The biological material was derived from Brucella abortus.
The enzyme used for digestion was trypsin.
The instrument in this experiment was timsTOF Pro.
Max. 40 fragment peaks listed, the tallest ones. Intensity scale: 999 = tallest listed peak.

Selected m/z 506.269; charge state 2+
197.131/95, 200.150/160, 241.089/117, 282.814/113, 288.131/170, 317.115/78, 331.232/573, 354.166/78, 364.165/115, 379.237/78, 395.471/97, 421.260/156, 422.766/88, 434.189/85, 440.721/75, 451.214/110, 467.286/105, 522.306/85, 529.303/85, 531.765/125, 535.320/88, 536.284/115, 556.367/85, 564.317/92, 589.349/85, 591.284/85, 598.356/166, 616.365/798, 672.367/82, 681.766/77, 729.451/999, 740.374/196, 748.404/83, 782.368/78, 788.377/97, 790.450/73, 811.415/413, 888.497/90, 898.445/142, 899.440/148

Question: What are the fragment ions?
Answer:
y3: 421.260
y4: 536.284
y6: 740.374
y7: 811.415
y8: 898.445
b6: 591.284
y8-H2O 2+: 440.721
y8 isotope: 899.440

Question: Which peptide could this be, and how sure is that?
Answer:
1) LSAGFDVFR: 99%

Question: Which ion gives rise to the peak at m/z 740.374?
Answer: The ion y6 gives the peak at m/z 740.374; it corresponds to the last 6 residues (GFDVFR), charge 1+.

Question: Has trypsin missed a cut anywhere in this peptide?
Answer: Count: 0.

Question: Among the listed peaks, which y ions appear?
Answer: y3, y4, y6, y7 and y8.

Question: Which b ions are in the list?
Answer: b6.